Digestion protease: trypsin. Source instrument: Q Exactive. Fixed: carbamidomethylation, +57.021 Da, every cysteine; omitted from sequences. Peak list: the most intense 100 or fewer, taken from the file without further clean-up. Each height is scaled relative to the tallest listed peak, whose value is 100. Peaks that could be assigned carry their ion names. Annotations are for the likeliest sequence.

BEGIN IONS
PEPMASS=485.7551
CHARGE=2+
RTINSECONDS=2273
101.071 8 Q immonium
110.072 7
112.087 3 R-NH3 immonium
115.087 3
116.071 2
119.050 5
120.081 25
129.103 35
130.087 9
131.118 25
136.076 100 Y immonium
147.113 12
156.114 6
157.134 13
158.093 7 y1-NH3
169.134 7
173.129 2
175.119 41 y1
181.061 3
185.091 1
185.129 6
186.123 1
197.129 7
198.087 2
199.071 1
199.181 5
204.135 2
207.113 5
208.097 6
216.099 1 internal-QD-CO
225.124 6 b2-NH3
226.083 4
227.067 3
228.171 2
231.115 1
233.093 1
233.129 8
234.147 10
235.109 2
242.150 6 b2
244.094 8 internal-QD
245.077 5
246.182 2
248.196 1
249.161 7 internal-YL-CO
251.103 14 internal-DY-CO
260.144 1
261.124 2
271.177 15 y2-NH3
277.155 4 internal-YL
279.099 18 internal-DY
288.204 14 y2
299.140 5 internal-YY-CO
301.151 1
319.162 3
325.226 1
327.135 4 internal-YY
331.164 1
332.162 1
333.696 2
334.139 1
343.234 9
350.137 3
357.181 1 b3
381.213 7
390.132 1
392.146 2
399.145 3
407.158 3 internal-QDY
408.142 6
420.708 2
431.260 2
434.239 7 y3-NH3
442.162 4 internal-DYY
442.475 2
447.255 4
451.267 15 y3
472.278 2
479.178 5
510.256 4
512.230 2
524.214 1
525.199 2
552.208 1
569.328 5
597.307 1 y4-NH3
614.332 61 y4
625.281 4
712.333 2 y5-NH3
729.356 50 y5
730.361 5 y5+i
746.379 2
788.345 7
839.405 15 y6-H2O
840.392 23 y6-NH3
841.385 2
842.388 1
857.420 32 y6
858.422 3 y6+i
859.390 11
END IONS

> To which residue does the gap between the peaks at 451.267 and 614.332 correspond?
The match is tyrosine (Y): gap 163.065, residue mass 163.063.

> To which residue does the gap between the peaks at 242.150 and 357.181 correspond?
A gap of 115.031 fits aspartate (D), residue mass 115.027.

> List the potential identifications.
IQDYYLR
Chance of being right: 99%

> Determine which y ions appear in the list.
y1, y2, y3, y4, y5 and y6.

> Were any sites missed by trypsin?
There are none.

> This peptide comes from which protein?
EF-hand domain-containing protein (FUT82_03625, A0AAE6IRY4, Treponema phagedenis), residues 255 to 261 (shared; other genes: 1).

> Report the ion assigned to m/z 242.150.
m/z: 242.150 | Ion: b2 | Description: the first 2 residues (IQ), charge 1+